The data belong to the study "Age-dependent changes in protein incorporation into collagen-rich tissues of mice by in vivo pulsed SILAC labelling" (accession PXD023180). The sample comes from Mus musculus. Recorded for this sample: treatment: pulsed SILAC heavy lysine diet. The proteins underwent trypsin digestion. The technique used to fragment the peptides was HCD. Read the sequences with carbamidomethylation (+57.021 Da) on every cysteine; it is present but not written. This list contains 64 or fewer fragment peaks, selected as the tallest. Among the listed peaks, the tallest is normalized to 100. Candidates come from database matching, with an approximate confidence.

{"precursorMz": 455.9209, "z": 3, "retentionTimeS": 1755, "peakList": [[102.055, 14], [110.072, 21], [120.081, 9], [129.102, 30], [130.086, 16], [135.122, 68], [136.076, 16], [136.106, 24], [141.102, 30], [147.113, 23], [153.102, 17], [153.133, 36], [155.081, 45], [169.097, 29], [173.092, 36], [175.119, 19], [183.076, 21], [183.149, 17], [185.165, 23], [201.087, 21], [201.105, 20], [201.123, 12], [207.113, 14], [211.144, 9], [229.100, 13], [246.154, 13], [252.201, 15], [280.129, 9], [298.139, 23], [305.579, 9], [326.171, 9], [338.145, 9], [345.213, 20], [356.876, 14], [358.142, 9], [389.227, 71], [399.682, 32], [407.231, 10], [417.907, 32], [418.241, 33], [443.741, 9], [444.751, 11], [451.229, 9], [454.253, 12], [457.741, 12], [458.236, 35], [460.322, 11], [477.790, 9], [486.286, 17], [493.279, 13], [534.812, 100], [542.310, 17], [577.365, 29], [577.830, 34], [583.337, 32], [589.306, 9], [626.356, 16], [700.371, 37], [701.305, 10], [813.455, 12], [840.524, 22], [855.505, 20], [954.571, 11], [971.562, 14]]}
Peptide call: EAPPMEK[Label:13C(6)]PEVVK[Label:13C(6)]
Confidence: near certain, 99%
Alternative assignments: none in contention
Bond coverage: 7 of 11
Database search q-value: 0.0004
Observed mass: 1364.741 Da
Residues whose order the peaks leave open: E1-A2, E6-K7, P8-V10
Interpreted peaks: y9 2+ 534.812, y10 3+ 389.227, y1-H2O 135.122, a2 173.092, y1 153.133, y10 2+ 583.337, y5 577.365, y1-NH3 136.106, b3 298.139, y7 840.524, b2 201.087, b2-H2O 183.076, y8 2+ 486.286, y2 252.201, y9 3+ 356.876, y8 971.562, a1 102.055, internal-PME 358.142, internal-PEV 326.171, b3-H2O 280.129